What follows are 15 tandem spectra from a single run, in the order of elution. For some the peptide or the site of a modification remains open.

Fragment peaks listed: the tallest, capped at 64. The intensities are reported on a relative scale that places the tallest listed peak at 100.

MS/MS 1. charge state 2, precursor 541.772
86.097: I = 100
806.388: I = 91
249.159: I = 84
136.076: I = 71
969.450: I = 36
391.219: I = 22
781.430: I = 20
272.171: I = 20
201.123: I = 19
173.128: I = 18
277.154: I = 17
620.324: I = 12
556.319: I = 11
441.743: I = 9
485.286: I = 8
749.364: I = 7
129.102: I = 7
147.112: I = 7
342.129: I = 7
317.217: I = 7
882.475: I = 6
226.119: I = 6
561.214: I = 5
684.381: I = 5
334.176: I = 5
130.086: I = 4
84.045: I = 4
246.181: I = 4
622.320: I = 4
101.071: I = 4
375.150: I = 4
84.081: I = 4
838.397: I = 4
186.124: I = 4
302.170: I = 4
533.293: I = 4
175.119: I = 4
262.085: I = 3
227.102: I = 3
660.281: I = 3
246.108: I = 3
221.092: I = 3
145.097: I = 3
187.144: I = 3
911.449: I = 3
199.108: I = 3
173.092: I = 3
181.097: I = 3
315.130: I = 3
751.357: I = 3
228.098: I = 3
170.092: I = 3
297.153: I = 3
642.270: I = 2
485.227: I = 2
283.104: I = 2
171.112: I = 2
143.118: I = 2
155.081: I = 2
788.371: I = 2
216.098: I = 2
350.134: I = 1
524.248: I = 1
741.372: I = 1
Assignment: IYGESSEAVK
Confidence: 0.99
Theoretical neutral mass: 1081.5292 Da; Taxon: Nezara viridula
Labelled peaks: 84.045 imm E-H2O; 84.081 imm K-NH3; 86.097 imm L/I; 129.102 y1-H2O+; 130.086 y1-NH3+; 136.076 imm Y; 143.118 AV-CO internal; 147.112 y1+; 171.112 AV internal; 221.092 YG internal; 246.181 y2+; 249.159 a2+; 277.154 b2+; 317.217 y3+; 334.176 b3+; 350.134 YGE internal; 375.150 SSEA internal; 485.227 y9++; 533.293 y5+; 620.324 y6+; 749.364 y7+; 788.371 y8-H2O+; 806.388 y8+; 969.450 y9+
Another precursor seems to contribute: TVTPQAPVNR, charge 2, m/z 541.80; its peaks: 175.119 y1+; 201.123 b2+; 302.170 b3+; 485.286 y4+; 556.319 y5+; 684.381 y6+; 781.430 y7+; 882.475 y8+

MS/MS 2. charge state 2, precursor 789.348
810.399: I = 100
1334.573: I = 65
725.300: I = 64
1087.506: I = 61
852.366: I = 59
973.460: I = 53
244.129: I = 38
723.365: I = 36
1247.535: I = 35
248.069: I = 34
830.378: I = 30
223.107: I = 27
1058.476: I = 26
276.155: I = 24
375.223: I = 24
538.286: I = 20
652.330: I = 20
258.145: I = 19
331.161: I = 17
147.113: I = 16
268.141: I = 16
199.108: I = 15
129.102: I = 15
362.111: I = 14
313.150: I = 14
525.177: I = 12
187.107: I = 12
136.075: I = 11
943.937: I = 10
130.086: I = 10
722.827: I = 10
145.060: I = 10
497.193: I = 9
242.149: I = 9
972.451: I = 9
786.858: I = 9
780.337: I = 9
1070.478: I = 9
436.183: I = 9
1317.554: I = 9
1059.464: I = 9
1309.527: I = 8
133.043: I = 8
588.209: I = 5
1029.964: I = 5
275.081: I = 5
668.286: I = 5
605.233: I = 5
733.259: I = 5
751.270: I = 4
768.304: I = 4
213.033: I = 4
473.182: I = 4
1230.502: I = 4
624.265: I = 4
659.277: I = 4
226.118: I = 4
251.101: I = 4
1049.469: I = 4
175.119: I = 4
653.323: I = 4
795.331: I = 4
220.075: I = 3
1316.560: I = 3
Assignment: SGVSC[Carbamidomethyl]NYSANYVEK
Confidence: 0.99
Theoretical neutral mass: 1576.6828 Da; Taxon: Nezara viridula
Labelled peaks: 129.102 y1-H2O+; 130.086 y1-NH3+; 133.043 imm C(cam); 136.075 imm Y; 145.060 b2+; 147.113 y1+; 187.107 VS internal; 220.075 SC[Carbamidomethyl]-CO internal; 223.107 YS-CO internal; 226.118 b3-H2O+; 244.129 b3+; 248.069 SC[Carbamidomethyl] internal; 251.101 YS internal; 258.145 y2-H2O+; 275.081 C[Carbamidomethyl]N internal; 276.155 y2+; 313.150 b4-H2O+; 331.161 b4+; 362.111 SC[Carbamidomethyl]N internal; 375.223 y3+; 436.183 NYSA internal; 473.182 b5-H2O+; 525.177 SC[Carbamidomethyl]NY internal; 538.286 y4+; 588.209 b6-NH3+; 605.233 b6+; 624.265 y10++; 652.330 y5+; 659.277 y11-NH3++; 723.365 y6+; 751.270 b7-NH3+; 768.304 b7+; 780.337 prec-H2O++; 810.399 y7+; 973.460 y8+; 1070.478 y9-NH3+; 1087.506 y9+; 1230.502 y10-NH3+; 1247.535 y10+; 1316.560 y11-H2O+; 1334.573 y11+

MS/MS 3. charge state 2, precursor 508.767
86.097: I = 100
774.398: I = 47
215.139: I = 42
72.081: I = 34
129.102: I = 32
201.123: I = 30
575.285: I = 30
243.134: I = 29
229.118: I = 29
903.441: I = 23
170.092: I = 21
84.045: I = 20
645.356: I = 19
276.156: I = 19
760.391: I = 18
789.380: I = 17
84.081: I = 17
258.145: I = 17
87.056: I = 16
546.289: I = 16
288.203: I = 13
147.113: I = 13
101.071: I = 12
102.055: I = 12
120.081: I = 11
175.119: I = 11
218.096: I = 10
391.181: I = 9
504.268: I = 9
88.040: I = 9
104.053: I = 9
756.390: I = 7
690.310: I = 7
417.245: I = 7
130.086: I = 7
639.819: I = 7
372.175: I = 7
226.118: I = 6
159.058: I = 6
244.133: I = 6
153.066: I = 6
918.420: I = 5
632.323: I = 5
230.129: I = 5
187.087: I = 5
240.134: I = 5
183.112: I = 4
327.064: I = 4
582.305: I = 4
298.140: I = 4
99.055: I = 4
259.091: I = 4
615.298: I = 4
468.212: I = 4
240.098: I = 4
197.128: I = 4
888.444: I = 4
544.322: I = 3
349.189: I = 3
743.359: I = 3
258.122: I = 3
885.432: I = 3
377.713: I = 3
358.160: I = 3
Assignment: IEEVEEIR
Confidence: 0.99
Theoretical neutral mass: 1015.5186 Da; Taxon: Nezara viridula
Labelled peaks: 72.081 imm V; 84.045 imm E-H2O; 86.097 imm L/I; 102.055 imm E; 175.119 y1+; 215.139 a2+; 243.134 b2+; 259.091 EE internal; 288.203 y2+; 358.160 EEV internal; 372.175 b3+; 417.245 y3+; 546.289 y4+; 645.356 y5+; 756.390 y6-H2O+; 774.398 y6+; 885.432 y7-H2O+; 903.441 y7+
Another precursor seems to contribute: VEVDPEAMK, charge 2, m/z 509.25; its peaks: 147.113 y1+; 229.118 b2+; 349.189 y3+; 575.285 y5+; 690.310 y6+; 789.380 y7+; 918.420 y8+

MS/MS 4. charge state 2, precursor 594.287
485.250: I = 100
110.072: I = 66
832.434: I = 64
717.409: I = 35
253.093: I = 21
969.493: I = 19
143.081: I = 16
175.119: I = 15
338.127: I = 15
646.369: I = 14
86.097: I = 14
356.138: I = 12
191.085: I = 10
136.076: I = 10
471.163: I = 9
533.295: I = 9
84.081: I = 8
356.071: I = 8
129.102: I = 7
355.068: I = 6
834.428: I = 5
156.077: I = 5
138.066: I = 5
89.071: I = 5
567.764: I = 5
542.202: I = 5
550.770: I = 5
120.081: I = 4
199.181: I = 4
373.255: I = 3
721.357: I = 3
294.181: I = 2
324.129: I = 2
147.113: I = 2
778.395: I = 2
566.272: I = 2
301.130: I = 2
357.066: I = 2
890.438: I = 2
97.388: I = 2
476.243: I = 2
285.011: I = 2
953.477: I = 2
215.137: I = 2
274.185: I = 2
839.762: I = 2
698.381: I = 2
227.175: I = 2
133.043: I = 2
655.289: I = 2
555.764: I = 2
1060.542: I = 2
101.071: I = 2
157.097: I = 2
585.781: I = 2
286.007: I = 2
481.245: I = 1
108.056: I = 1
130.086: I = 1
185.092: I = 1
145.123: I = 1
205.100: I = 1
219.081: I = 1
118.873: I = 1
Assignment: SMHDALC[Carbamidomethyl]VVR
Confidence: 0.99
Theoretical neutral mass: 1186.5587 Da; Taxon: Nezara viridula
Labelled peaks: 86.097 imm L/I; 110.072 imm H; 133.043 imm C(cam); 175.119 y1+; 191.085 a2+; 219.081 b2+; 253.093 HD internal; 274.185 y2+; 324.129 HDA internal; 338.127 b3-H2O+; 356.138 b3+; 373.255 y3+; 471.163 b4+; 476.243 y8-H2O++; 485.250 y8++; 542.202 b5+; 550.770 y9++; 646.369 y5+; 655.289 b6+; 717.409 y6+; 832.434 y7+; 969.493 y8+

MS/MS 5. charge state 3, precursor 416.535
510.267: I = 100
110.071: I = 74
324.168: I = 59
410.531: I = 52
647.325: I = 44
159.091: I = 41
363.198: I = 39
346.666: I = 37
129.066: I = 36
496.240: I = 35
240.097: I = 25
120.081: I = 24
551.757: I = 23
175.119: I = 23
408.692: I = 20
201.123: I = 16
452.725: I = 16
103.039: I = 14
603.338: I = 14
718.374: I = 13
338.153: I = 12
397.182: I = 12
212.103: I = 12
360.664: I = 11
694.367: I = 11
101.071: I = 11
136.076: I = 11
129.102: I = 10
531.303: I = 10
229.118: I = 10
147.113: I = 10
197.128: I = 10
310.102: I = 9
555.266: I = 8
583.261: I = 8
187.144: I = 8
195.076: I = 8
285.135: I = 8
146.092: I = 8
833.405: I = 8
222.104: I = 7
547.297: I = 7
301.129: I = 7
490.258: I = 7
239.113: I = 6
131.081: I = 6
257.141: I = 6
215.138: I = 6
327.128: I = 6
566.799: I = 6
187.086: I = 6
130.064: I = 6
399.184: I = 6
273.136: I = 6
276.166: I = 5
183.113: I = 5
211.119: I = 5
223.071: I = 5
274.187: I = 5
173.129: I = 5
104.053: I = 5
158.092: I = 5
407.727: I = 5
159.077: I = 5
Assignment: QQSAWHFSTR
Confidence: 0.99
Theoretical neutral mass: 1246.5843 Da; Taxon: Nezara viridula
Labelled peaks: 101.071 a1+; 110.071 imm H; 120.081 imm F; 131.081 SA-CO internal; 158.092 y1-NH3+; 159.077 SA internal; 159.091 imm W; 175.119 y1+; 239.113 b2-H2O+; 240.097 b2-NH3+; 257.141 HF-CO internal; 276.166 y2+; 285.135 HF internal; 324.168 y5++; 327.128 b3-NH3+; 360.664 b6-H2O++; 363.198 y3+; 397.182 b4-H2O+; 408.692 y6-NH3++; 410.531 prec-H2O+++; 452.725 y7++; 496.240 y8++; 510.267 y4+; 551.757 y9-NH3++; 583.261 b5-H2O+; 647.325 y5+; 833.405 y6+

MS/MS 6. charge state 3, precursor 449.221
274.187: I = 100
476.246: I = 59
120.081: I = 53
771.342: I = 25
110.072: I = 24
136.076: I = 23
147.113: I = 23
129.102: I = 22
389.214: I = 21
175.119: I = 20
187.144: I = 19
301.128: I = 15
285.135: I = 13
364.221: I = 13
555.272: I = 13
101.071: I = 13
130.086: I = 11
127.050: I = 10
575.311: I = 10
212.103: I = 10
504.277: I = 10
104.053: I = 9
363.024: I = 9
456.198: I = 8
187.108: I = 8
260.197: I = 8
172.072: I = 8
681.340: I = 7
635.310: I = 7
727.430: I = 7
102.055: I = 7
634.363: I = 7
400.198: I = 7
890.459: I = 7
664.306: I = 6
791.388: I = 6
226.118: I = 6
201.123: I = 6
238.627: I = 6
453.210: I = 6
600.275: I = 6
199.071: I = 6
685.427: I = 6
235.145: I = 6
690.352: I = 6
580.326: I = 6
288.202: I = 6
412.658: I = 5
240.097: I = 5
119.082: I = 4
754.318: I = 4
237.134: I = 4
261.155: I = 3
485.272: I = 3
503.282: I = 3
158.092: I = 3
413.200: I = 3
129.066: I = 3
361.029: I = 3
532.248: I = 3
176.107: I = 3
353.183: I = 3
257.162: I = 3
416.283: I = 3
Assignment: GNFHVTDVSDVR
Confidence: 0.99
Theoretical neutral mass: 1344.6422 Da; Taxon: Nezara viridula
Labelled peaks: 110.072 imm H; 120.081 imm F; 158.092 y1-NH3+; 172.072 b2+; 175.119 y1+; 187.108 VS internal; 201.123 VT internal; 237.134 HV internal; 238.627 y4++; 257.162 y2-NH3+; 274.187 y2+; 285.135 FH internal; 301.128 b3-H2O+; 389.214 y3+; 453.210 HVTD internal; 456.198 b4+; 476.246 y4+; 555.272 b5+; 575.311 y5+; 754.318 b7-NH3+; 771.342 b7+; 791.388 y7+; 890.459 y8+

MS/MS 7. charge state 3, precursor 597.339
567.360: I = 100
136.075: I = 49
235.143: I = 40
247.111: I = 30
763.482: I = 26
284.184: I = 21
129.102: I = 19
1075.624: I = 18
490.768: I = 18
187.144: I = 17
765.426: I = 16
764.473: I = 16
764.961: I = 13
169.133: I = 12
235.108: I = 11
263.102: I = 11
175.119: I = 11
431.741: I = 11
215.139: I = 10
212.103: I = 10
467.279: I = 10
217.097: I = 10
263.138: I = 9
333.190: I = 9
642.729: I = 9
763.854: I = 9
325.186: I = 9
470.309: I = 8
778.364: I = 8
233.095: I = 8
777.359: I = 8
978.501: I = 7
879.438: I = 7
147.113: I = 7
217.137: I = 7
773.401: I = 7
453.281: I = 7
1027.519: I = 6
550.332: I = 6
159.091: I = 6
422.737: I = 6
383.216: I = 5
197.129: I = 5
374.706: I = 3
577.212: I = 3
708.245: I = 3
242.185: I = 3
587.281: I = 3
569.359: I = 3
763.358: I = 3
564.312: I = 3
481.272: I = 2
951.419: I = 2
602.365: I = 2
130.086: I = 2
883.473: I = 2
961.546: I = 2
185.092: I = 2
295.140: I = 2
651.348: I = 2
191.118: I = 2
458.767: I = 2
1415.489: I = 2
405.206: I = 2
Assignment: FDPNLKPSQPVPPVVR
Confidence: 0.90
Theoretical neutral mass: 1788.9887 Da; Taxon: Nezara viridula
Labelled peaks: 175.119 y1+; 235.108 a2+; 263.102 b2+; 284.184 y5++; 325.186 PNL internal; 453.281 y4-NH3+; 470.309 y4+; 481.272 y9-NH3++; 550.332 y5-NH3+; 567.360 y5+; 587.281 b5+; 602.365 y11++; 763.482 y7+; 961.546 y9-NH3+; 1027.519 b9+; 1075.624 y10+

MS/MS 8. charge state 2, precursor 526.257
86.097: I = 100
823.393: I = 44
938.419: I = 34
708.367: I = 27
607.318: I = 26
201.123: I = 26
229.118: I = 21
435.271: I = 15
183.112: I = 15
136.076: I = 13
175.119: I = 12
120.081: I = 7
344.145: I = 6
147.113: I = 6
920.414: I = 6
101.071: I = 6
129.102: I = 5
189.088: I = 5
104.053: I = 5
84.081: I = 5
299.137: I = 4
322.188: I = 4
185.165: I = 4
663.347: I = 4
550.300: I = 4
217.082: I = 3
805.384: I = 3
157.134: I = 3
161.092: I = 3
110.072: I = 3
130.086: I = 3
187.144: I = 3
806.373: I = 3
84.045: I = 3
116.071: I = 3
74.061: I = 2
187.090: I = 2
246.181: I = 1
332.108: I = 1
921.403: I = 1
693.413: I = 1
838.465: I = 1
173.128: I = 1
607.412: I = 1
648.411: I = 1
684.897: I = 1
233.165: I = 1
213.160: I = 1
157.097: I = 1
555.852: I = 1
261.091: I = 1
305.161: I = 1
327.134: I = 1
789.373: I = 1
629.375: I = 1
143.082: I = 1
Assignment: LDDTGDLFR
Confidence: 0.99
Theoretical neutral mass: 1050.4982 Da; Taxon: Nezara viridula
Labelled peaks: 74.061 imm T; 86.097 imm L/I; 120.081 imm F; 175.119 y1+; 189.088 DT-CO internal; 201.123 a2+; 217.082 DT internal; 229.118 b2+; 305.161 y2-NH3+; 322.188 y2+; 332.108 DDT internal; 344.145 b3+; 435.271 y3+; 550.300 y4+; 607.318 y5+; 708.367 y6+; 805.384 y7-H2O+; 806.373 y7-NH3+; 823.393 y7+; 920.414 y8-H2O+; 938.419 y8+

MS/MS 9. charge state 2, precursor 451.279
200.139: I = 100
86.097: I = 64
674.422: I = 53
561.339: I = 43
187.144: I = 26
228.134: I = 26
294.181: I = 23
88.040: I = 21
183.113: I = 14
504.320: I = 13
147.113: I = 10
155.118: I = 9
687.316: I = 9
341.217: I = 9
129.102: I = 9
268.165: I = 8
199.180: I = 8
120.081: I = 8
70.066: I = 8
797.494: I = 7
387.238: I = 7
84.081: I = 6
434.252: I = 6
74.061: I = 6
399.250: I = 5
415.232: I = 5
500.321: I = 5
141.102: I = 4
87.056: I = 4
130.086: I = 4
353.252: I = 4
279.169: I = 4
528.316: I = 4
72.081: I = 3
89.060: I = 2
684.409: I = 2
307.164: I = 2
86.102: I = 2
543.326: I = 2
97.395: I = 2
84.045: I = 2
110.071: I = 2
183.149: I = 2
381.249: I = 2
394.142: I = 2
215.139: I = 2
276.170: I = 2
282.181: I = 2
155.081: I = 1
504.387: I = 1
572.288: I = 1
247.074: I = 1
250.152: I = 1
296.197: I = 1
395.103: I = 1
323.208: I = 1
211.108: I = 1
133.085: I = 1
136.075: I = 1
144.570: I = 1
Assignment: NLIGPLFK
Confidence: 0.99
Theoretical neutral mass: 900.5433 Da; Taxon: Nezara viridula
Labelled peaks: 70.066 imm P; 84.081 imm K-NH3; 86.097 imm L/I; 87.056 a1+; 120.081 imm F; 129.102 y1-H2O+; 130.086 y1-NH3+; 147.113 y1+; 155.081 GP internal; 200.139 a2+; 211.108 b2-NH3+; 228.134 b2+; 268.165 IGP internal; 276.170 y2-H2O+; 294.181 y2+; 323.208 b3-H2O+; 341.217 b3+; 381.249 LIGP internal; 415.232 GPLF internal; 504.320 y4+; 561.339 y5+; 674.422 y6+

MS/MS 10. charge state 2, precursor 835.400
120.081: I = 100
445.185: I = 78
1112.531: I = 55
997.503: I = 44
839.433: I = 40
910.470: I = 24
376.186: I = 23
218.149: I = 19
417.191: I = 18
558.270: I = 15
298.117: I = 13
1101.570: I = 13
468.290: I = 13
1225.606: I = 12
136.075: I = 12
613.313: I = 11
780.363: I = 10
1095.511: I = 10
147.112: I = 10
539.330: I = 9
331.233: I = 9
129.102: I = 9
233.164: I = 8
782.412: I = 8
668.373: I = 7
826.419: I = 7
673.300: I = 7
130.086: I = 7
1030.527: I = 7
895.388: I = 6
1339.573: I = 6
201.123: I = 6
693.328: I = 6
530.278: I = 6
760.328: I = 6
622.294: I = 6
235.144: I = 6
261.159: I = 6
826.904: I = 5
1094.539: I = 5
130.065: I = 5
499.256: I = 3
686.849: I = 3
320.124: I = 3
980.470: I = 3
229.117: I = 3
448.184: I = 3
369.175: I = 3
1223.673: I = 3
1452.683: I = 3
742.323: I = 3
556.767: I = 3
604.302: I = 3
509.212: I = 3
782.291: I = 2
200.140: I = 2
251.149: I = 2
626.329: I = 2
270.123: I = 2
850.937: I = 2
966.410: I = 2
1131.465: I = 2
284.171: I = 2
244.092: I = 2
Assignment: [Gln->pyro-Glu]-QWFLDSAGNEAHIAK
Confidence: 0.99
Theoretical neutral mass: 1668.7896 Da; Taxon: Nezara viridula
Labelled peaks: 120.081 imm F; 129.102 y1-H2O+; 130.086 y1-NH3+; 147.112 y1+; 200.140 y2-H2O+; 201.123 y2-NH3+; 218.149 y2+; 229.117 LD internal; 233.164 FL-CO internal; 244.092 NE internal; 251.149 HI internal; 261.159 FL internal; 270.123 a2+; 298.117 b2+; 331.233 y3+; 376.186 FLD internal; 417.191 a3+; 445.185 b3+; 468.290 y4+; 499.256 y10++; 530.278 a4+; 539.330 y5+; 556.767 y11++; 558.270 b4+; 604.302 y12-H2O++; 613.313 y12++; 668.373 y6+; 673.300 b5+; 686.849 y13++; 742.323 b6-H2O+; 760.328 b6+; 782.412 y7+; 839.433 y8+; 910.470 y9+; 980.470 y10-NH3+; 997.503 y10+; 1095.511 y11-NH3+; 1112.531 y11+; 1131.465 b10+; 1225.606 y12+; 1339.573 b12+

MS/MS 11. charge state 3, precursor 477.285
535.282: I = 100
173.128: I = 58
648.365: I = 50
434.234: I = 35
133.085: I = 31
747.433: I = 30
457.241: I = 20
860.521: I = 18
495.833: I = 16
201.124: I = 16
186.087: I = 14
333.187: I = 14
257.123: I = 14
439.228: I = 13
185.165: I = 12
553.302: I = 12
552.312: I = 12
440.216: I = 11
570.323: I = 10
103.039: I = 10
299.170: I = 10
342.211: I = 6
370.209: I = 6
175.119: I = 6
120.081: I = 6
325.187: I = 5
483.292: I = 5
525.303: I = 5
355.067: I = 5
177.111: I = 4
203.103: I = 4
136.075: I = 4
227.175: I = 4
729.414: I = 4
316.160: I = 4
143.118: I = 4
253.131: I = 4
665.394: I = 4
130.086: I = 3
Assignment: SLANAIIVITTTGR
Confidence: 0.99
Theoretical neutral mass: 1428.8300 Da; Taxon: Nezara viridula
Labelled peaks: 173.128 a2+; 175.119 y1+; 186.087 AN internal; 201.124 b2+; 203.103 TT internal; 227.175 II internal; 257.123 ANA internal; 299.170 LAN internal; 316.160 y3-NH3+; 333.187 y3+; 370.209 LANA internal; 434.234 y4+; 439.228 b5-H2O+; 440.216 b5-NH3+; 457.241 b5+; 535.282 y5+; 552.312 b6-H2O+; 553.302 b6-NH3+; 570.323 b6+; 648.365 y6+; 665.394 b7-H2O+; 729.414 y7-H2O+; 747.433 y7+; 860.521 y8+

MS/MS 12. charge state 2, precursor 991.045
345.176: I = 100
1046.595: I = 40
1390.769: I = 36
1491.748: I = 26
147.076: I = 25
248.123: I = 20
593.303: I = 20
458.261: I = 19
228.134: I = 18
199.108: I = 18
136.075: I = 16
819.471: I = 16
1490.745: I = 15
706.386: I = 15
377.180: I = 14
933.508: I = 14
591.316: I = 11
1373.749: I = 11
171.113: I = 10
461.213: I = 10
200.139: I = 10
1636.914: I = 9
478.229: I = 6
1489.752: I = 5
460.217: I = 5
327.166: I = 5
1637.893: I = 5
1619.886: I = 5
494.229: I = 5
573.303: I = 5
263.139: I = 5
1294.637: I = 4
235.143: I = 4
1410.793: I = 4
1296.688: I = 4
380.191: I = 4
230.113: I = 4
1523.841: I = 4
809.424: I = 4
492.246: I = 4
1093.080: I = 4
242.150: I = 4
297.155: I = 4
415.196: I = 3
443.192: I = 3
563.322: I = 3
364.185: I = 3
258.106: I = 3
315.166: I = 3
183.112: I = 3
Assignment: QVSYLPPGQNVLLNLPTQ
Confidence: 0.95
Theoretical neutral mass: 1980.0680 Da; Taxon: Nezara viridula
Labelled peaks: 136.075 imm Y; 147.076 y1+; 171.113 PT-CO internal; 199.108 PT internal; 200.139 a2+; 228.134 b2+; 230.113 y2-H2O+; 248.123 y2+; 297.155 b3-H2O+; 315.166 b3+; 327.166 y3-H2O+; 345.176 y3+; 364.185 SYL internal; 380.191 PPGQ internal; 458.261 y4+; 460.217 b4-H2O+; 478.229 b4+; 563.322 a5+; 573.303 b5-H2O+; 591.316 b5+; 593.303 PPGQNV internal; 1296.688 b12+; 1373.749 y13-NH3+; 1390.769 y13+; 1619.886 b15-NH3+; 1636.914 b15+

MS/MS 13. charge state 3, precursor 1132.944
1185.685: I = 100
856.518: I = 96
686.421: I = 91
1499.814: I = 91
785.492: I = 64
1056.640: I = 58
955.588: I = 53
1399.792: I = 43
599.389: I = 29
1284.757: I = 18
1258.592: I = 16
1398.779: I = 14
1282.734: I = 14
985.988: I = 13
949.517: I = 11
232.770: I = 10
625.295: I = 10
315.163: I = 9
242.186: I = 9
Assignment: LKPPFPADVGLFGC[Carbamidomethyl]PTTVTNVETVAVSPTILR
Confidence: 0.90
Theoretical neutral mass: 3395.8163 Da; Taxon: Nezara viridula
Labelled peaks: 242.186 b2+; 599.389 y5+; 625.295 PPFPAD internal; 686.421 y6+; 785.492 y7+; 856.518 y8+; 949.517 b18++; 955.588 y9+; 1056.640 y10+; 1185.685 y11+; 1282.734 b12+; 1284.757 y12+; 1398.779 y13+; 1499.814 y14+

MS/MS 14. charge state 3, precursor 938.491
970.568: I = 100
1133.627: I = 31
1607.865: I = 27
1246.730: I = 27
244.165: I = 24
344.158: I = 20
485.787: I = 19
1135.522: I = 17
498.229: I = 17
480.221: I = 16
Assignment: MSYLTIGPGTGQPYTIYPQLLFQPK
Confidence: 0.60
Labelled peaks: 244.165 y2+; 485.787 y8++; 970.568 y8+; 1133.627 y9+; 1246.730 y10+; 1607.865 y13+

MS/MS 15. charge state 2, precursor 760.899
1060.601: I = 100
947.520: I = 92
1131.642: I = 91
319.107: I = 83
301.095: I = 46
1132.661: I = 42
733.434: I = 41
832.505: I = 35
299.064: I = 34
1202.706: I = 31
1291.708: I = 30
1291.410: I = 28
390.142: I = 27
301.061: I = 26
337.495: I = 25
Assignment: C[Carbamidomethyl]SAAALDVLANIFR
Confidence: 0.90
Theoretical neutral mass: 1519.7817 Da; Taxon: Nezara viridula
Labelled peaks: 301.095 b3-H2O+; 319.107 b3+; 390.142 b4+; 733.434 y6+; 832.505 y7+; 947.520 y8+; 1060.601 y9+; 1131.642 y10+; 1202.706 y11+

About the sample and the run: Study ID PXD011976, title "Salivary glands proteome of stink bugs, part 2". The sample analysed here came from Nezara viridula. Salivary glands from four mature females dissected, crushed and sonicated in extraction buffer; reduced, alkylated, cleaned up with a 2D Clean-Up Kit, digested in solution with trypsin; LC-MS/MS on Q Exactive Plus, positive ion mode. Sample conditions: material: salivary glands; sex and stage: mature female; extract: soluble protein extract, trypsin digest. Proteolytic enzyme: trypsin. Acquired on Q Exactive Plus.